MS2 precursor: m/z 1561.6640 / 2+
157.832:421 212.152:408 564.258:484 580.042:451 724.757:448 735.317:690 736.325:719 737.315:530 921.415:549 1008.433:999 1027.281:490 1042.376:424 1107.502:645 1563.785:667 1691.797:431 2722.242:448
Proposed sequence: DSC[Carbamidomethyl]QGDSGGPVVC[Carbamidomethyl]NGQLQGVVSWGDGC[Carbamidomethyl]AQK
Reliability: 60%
Precursor neutral mass: 3121.313 Da
Peaks accounted for: 735.317 = y7, 1008.433 = y9, 1042.376 = b11-H2O, 1107.502 = y10

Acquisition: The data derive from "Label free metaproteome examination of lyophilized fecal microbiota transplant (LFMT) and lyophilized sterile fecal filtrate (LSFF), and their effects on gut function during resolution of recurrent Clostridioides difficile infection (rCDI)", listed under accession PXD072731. The sample originates from Homo sapiens. Enzyme used for proteolysis: trypsin. MS instrument: Orbitrap Exploris 480 | fragmentation: HCD.